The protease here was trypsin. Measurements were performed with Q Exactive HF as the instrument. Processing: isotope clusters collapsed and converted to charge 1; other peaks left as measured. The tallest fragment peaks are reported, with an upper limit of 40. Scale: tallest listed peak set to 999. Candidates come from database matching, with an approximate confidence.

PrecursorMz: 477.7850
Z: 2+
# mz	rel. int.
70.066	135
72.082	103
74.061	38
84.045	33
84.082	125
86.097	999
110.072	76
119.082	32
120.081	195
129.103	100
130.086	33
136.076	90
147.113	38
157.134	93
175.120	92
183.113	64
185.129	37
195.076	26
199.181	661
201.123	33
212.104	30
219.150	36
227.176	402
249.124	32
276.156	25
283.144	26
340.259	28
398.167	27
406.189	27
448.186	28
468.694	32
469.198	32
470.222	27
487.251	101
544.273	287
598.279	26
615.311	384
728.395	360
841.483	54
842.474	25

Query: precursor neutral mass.
A neutral mass of 953.555 Da follows from (m/z − 1.00728) × 2.

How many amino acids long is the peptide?
The peptide is 9 residues long.

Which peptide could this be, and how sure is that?
ILIAGPNEK [very strong]

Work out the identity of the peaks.
70.07 is immonium P; 84.05 is immonium E-H2O; 84.08 is immonium K-NH3; 86.10 is immonium L/I; 129.10 is y(1)-H2O; 130.09 is y(1)-NH3; 147.11 is y(1); 157.13 is int IA-CO; 185.13 is int IA; 199.18 is a(2); 212.10 is int PN; 227.18 is b(2); 276.16 is y(2); 340.26 is b(3); 398.17 is int GPNE; 470.22 is y(4)-NH3; 487.25 is y(4); 544.27 is y(5); 598.28 is y(6)-NH3; 615.31 is y(6); 728.40 is y(7); 841.48 is y(8)

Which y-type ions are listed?
y1, y2, y4, y5, y6, y7 and y8.

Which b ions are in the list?
b2 and b3.

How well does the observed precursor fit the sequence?
The theoretical value, m/z 477.7846, yields a relative error of +0.9 ppm.

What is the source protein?
L-arabinitol 4-dehydrogenase (SMACR_01577, A0A8S9A1I1), residues 349 to 357.